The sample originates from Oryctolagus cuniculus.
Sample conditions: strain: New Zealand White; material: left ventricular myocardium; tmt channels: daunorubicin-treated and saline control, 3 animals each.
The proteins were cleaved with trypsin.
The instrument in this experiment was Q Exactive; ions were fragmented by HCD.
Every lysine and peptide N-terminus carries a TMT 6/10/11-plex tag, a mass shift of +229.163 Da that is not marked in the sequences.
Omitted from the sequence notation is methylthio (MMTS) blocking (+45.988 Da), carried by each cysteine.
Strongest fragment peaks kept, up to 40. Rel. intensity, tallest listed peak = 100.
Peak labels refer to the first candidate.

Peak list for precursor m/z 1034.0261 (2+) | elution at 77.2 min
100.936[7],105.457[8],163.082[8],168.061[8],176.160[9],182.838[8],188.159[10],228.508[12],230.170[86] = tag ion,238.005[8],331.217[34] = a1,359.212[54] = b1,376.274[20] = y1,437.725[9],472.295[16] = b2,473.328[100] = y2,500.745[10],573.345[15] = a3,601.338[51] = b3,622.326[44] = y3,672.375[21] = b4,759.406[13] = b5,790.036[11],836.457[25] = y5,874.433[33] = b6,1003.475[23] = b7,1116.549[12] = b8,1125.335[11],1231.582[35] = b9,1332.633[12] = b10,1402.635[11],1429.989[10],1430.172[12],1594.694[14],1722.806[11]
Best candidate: ELEASDELDTICPK, very high
Modifications: only the fixed ones
Elemental formula: C82[13C]8H149N17[15N]2O31S2
Share of listed intensity explained: 77%
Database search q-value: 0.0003
Protein: Glutaredoxin 3 (GLRX3, A0A5F9D9R3)
Residues: 190-203